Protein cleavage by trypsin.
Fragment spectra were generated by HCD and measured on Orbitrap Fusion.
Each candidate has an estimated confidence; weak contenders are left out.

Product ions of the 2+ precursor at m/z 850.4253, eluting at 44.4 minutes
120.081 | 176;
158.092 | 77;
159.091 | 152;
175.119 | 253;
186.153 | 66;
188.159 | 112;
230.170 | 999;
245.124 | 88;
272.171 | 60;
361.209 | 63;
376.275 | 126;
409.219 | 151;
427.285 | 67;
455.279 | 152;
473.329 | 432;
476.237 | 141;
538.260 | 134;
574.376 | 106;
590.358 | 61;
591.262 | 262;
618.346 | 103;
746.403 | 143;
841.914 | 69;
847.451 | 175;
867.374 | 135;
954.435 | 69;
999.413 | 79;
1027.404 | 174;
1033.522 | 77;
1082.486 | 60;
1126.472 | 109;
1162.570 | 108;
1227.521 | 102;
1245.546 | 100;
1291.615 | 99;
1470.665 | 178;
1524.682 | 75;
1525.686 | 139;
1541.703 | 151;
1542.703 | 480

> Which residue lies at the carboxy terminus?
Residue: lysine (K).

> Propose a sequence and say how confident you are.
(+229.16)-MDDFEC(+57.02)VTPK(+229.16) (very high, 99%)

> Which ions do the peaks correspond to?
120.08: imm(F)
230.17: cleaved tag
361.21: b1
376.28: y1
473.33: y2
476.24: b2
574.38: y3
591.26: b3
841.91: p-NH3++
867.37: b5
999.41: a6
1027.40: b6
1126.47: b7
1227.52: b8

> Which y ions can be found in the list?
y1, y2 and y3.

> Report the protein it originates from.
Spindle and kinetochore-associated protein 3 (SKA3, Q8IX90), residues 210 to 219.

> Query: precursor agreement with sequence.
The error is -0.1 ppm relative to the theoretical m/z of 850.4254.

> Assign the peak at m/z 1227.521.
The peak at m/z 1227.521 belongs to b8, i.e. the first 8 residues (MDDFECVT), charge 1+.